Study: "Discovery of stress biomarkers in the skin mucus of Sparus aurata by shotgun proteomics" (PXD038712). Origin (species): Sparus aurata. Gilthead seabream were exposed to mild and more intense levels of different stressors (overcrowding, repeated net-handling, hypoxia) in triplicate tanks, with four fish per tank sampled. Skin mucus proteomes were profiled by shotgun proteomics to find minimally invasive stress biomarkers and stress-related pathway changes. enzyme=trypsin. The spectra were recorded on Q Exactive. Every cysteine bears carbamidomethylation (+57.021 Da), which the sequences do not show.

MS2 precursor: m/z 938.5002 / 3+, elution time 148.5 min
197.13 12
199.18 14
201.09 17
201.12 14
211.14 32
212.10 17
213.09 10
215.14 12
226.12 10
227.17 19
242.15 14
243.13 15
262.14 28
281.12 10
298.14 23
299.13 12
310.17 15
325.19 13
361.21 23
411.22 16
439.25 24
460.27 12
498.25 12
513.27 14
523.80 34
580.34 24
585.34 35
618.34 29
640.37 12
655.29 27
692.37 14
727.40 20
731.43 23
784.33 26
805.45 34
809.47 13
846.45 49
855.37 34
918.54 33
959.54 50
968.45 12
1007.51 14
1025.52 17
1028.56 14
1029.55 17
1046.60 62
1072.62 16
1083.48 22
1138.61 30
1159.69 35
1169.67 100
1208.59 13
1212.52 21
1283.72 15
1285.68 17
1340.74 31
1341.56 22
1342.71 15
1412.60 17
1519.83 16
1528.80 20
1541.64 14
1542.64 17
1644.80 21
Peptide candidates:
1) KTPAELSPNSLFGMGNPLLDISAVVDK	99%
PTMs: none | Chemical formula: C125H205N31O40S | Calculated monoisotopic mass: 2812.4681 Da | Mass error: +3.8 ppm | Intensity explained: 59% | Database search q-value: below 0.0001 | Measured neutral mass: 2812.479 Da | Order taken from the database: K1-L6, P8-S10, G13-M14, S22-A23, D26-K27
Peak labels: 199.18 (int LL-28), 201.09 (int AE), 201.12 (int LS), 211.14 (int PL), 212.10 (int PN), 215.14 (int EL-28), 227.17 (int LL), 243.13 (int EL), 262.14 (y2), 281.12 (int SPN-18), 298.14 (int PAE), 299.13 (int SPN), 310.17 (b3-17), 325.19 (int NPL), 361.21 (y3), 411.22 (int PAEL), 439.25 (int PLLD), 460.27 (y4), 498.25 (int PAELS), 513.27 (b10^2), 585.34 (y11^2), 618.34 (y6), 640.37 (b6), 727.40 (b7), 731.43 (y7), 846.45 (y8), 959.54 (y9), 1007.51 (b10-18), 1025.52 (b10), 1072.62 (y10), 1138.61 (b11), 1169.67 (y11), 1283.72 (y12), 1285.68 (b12), 1340.74 (y13), 1528.80 (y15), 1644.80 (b16)